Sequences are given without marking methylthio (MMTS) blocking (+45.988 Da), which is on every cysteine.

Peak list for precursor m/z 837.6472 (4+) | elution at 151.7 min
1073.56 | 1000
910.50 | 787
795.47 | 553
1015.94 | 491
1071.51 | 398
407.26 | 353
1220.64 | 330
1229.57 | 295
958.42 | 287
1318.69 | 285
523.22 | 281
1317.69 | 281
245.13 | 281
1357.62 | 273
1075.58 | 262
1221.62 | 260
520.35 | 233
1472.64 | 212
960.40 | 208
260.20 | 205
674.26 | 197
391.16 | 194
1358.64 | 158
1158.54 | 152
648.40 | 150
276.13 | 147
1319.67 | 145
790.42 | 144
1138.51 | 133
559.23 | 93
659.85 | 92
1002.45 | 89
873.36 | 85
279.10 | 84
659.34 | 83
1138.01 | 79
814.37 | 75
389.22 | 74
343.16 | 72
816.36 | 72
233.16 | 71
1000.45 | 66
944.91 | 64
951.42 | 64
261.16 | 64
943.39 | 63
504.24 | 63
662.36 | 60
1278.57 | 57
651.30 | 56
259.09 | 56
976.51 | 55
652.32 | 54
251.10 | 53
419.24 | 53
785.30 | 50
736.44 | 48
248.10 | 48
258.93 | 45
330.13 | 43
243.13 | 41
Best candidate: AAAEETNRDISAQDKGDEEPFYDFQIFIK
Probability correct: 99%
Also possible: none close
Modifications: none; Chemical formula: C148H219N37O52; Theoretical neutral mass: 3346.5630 Da; Mass error: -1.0 ppm; Share of listed intensity explained: 76%; Backbone bonds with an ion: 17 of 28; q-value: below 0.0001; Protein: Vacuolar protein sorting-associated protein 9 (VPS9, P54787); Residues: 40-68; Precursor neutral mass: 3346.560 Da; Order not shown by the fragments: A1-E4, E5-D9, K15-E18, I28-K29
What each peak is: int IF-CO at 233.16; int PF at 245.13; int YD-CO at 251.10; int EE at 259.09; y2+ at 260.20; int IF at 261.16; int FQ at 276.13; int YD at 279.10; int AEE at 330.13; b4+ at 343.16; int FQI at 389.22; int DFQ at 391.16; y3+ at 407.26; int DFQI at 504.24; y4+ at 520.35; int PFYD at 523.22; y5+ at 648.40; y10++ at 659.34; y10++ 13C at 659.85; y6+ at 795.47; y7+ at 910.50; b18++ at 951.42; b9+ at 958.42; b19++ at 1015.94; b10+ at 1071.51; y8+ at 1073.56; b21++ at 1138.01; b21++ 13C at 1138.51; b11+ at 1158.54; y9+ at 1220.64; b12+ at 1229.57; y10+ at 1317.69; y10+ 13C at 1318.69; b13+ at 1357.62; b14+ at 1472.64

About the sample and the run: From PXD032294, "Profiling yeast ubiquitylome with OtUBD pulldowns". The sample was prepared from Saccharomyces cerevisiae. Recorded for this sample: material: whole cell lysate, affinity pulldown eluate; medium: YPD; time: mid-exponential phase. Proteins were proteolysed with trypsin. MS used: Q Exactive.